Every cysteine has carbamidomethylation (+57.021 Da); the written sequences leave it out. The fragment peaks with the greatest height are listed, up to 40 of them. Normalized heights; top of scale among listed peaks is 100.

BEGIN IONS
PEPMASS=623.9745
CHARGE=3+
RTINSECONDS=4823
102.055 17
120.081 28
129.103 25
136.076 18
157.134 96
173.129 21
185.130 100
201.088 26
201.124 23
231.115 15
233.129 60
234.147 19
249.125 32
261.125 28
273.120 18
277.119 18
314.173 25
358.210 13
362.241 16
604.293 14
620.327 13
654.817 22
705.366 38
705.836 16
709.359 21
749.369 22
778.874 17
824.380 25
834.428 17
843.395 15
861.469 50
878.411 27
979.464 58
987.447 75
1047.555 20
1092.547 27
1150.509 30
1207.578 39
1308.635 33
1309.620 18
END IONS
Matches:
* IAEFTTN[Deamidated]LTEEEEKSK, 0.99
Theoretical neutral mass: 1868.8891 Da | Precursor mass error: +6.7 ppm | Share of listed intensity explained: 59% | Protein's organism: Homo sapiens | Observed mass: 1868.902 Da | Order not shown by the fragments: I1-A2, F4-T5, S15-K16
Annotation: 102.055 (Imm-E); 120.081 (Imm-F); 129.103 (y1-H2O); 157.134 (a2); 185.130 (b2); 201.088 (int(AE)); 231.115 (int(FT-H2O)); 234.147 (y2); 249.125 (int(FT)); 277.119 (int(EF)); 314.173 (b3); 362.241 (y3); 604.293 (y10²⁺); 620.327 (y5); 654.817 (y11²⁺); 749.369 (y6); 778.874 (y13²⁺); 843.395 (y14²⁺); 878.411 (y7); 979.464 (y8); 1092.547 (y9); 1207.578 (y10); 1308.635 (y11)

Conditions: Sample origin: Homo sapiens. Experimental condition: strain: HMEC; material: cell line. Protease: trypsin. The technique used to fragment the peptides was HCD.